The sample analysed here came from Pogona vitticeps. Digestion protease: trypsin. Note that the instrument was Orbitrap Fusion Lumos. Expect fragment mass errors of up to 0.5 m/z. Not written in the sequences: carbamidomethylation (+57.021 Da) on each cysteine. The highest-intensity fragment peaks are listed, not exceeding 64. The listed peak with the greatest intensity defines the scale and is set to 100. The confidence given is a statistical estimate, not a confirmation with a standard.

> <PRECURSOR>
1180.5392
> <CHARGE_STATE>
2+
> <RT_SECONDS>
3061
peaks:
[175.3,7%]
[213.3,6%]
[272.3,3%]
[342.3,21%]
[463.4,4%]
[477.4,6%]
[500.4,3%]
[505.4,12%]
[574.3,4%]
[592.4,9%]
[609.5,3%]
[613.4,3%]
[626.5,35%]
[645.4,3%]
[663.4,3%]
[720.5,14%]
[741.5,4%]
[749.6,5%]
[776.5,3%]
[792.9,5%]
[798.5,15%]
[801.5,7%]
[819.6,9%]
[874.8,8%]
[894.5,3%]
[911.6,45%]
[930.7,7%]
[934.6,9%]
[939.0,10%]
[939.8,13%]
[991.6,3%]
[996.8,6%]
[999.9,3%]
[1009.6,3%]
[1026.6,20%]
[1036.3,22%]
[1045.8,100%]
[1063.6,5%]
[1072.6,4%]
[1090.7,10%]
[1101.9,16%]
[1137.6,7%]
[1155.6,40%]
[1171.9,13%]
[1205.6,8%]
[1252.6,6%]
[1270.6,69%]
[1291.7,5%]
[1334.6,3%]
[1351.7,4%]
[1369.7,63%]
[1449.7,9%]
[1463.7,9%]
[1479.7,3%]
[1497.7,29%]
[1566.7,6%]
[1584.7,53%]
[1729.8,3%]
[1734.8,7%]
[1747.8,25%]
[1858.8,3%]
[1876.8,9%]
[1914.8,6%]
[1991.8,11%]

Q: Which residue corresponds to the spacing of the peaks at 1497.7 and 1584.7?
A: The gap amounts to 87.0; the matching residue is serine (S) at residue mass 87.0.

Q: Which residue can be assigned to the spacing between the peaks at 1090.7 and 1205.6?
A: The separation is 114.9, consistent with aspartate (D) at residue mass 115.0.

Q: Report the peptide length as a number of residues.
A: Number of residues: 20.

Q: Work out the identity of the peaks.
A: 175.3 = y1 +R; 463.4 = y3 +CK; 626.5 = y4 +Y; 741.5 = y5 +D; 798.5 = y6 +G; 911.6 = y7 +L; 1026.6 = y8 +D; 1155.6 = y9 +E; 1270.6 = y10 +D; 1369.7 = y11 +V; 1497.7 = y12 +K; 749.6 = y12^2; 1584.7 = y13 +S; 792.9 = y13^2; 1747.8 = y14 +Y; 874.8 = y14^2; 1876.8 = y15 +E; 939.0 = y15^2; 1991.8 = y16 +D; 996.8 = y16^2; 1101.9 = y18^2 +IP; 272.3 = b3 +SAI; 613.4 = b6 +PDE; 776.5 = b7 +Y; 991.6 = b9 +SK; 1090.7 = b10 +V; 1205.6 = b11 +D; 1334.6 = b12 +E; 1449.7 = b13 +D; 1734.8 = b16 +LGD; 609.5 = y4-17; 894.5 = y7-17; 1009.6 = y8-17; 1137.6 = y9-18; 1252.6 = y10-18; 1351.7 = y11-18; 1479.7 = y12-18; 1566.7 = y13-18; 1729.8 = y14-18; 1858.8 = y15-18; 1036.3 = y17-18^2; 1072.6 = b10-18; 1171.9 = p-18^2

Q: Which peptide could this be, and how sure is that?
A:
#1 SAIPDEYSKVDEDLGDYCKR	99%

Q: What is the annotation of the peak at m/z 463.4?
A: m/z: 463.4 | Ion: y3 | Description: the last 3 residues (CKR), charge 1+

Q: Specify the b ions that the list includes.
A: b3, b6, b7, b9, b10, b11, b12, b13 and b16.